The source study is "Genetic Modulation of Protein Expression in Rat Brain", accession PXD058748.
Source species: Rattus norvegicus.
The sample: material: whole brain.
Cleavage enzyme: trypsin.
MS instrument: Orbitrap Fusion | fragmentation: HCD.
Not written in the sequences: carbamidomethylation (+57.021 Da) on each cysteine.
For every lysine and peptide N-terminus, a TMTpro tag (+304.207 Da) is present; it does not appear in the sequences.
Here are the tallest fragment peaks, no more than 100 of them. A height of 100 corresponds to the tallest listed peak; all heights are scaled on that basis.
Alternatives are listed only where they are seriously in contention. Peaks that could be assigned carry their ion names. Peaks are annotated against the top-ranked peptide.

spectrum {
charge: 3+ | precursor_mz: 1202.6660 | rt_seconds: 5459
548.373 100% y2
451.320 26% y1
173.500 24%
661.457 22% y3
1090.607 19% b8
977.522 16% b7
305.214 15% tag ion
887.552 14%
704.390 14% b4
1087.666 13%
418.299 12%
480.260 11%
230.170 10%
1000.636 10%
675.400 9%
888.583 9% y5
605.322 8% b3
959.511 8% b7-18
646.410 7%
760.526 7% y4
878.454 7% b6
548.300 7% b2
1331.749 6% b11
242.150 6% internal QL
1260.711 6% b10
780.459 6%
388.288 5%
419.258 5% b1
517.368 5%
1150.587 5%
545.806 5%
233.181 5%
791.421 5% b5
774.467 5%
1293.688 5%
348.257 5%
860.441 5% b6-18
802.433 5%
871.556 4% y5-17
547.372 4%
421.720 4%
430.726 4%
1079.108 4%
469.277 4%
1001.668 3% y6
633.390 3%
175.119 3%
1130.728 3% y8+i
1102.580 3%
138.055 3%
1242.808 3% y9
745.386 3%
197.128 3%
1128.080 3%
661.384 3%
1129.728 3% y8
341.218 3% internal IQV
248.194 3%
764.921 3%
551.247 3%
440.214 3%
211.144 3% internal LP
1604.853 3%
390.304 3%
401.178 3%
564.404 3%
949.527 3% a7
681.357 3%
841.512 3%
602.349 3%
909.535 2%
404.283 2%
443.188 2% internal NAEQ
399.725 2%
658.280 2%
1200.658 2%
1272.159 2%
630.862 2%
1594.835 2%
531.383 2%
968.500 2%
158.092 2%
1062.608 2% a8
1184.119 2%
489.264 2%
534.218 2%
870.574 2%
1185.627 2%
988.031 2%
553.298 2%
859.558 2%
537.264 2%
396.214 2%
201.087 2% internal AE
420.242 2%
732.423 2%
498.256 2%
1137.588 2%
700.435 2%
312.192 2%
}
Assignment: NEGVSSVLLGASNAEQLM(+15.99)ENIGAIQVLPK, high, 99%
Precursor error: +3.6 ppm; Matched intensity: 52%; Bond coverage: 18 of 28; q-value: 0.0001; Protein match: Voltage-gated potassium channel subunit beta-2 (Kcnab2, P62483); Order taken from the database: L9-G10, S12-N20, G22-A23